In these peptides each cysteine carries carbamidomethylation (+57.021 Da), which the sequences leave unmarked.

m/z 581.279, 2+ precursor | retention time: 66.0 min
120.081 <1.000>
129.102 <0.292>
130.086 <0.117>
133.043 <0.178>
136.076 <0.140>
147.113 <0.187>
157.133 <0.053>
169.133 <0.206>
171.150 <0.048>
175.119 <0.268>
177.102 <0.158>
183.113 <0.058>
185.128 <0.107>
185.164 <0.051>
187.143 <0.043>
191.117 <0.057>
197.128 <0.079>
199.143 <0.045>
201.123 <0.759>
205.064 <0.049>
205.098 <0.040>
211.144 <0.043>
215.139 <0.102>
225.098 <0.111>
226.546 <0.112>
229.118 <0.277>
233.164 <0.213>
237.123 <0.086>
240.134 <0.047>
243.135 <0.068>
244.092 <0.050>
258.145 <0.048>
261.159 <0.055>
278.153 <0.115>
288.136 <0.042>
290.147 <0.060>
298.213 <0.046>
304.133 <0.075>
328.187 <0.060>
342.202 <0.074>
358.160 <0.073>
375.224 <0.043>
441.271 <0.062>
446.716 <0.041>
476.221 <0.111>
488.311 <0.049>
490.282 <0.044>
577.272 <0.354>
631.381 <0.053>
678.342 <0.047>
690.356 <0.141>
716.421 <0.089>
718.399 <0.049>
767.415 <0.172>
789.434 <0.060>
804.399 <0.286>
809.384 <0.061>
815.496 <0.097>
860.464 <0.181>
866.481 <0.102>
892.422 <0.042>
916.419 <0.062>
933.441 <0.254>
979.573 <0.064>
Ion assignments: 175.119 = y(1) +R, 290.147 = y(2) +D, 476.221 = y(3) +W, 577.272 = y(4) +T, 690.356 = y(5) +I, 804.399 = y(6) +N, 933.441 = y(7) +E, 229.118 = b(2) +DL, 358.160 = b(3) +E, 916.419 = y(7)-NH3, 201.123 = a(2)
First choice: DLENITWDR - 99%
Modified residues: none; Molecular formula: C50H76N14O18; Calculated monoisotopic mass: 1160.5462 Da; Source protein: ABC-type sugar transport system, periplasmic component (Ferpe_1216, H9UCR1); Residues: 159-167; Taxon: Fervidobacterium pennivorans; Cleavage: one end was not made by the enzyme

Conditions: This sample is of Fervidobacterium pennivorans DSM 9078 origin. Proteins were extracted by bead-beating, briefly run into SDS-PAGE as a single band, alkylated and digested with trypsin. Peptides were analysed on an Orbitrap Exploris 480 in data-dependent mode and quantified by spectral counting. The sample: strain: DSM 9078; genome: CP003260. Proteins were cut into peptides with trypsin. Spectra were acquired on Orbitrap Exploris 480.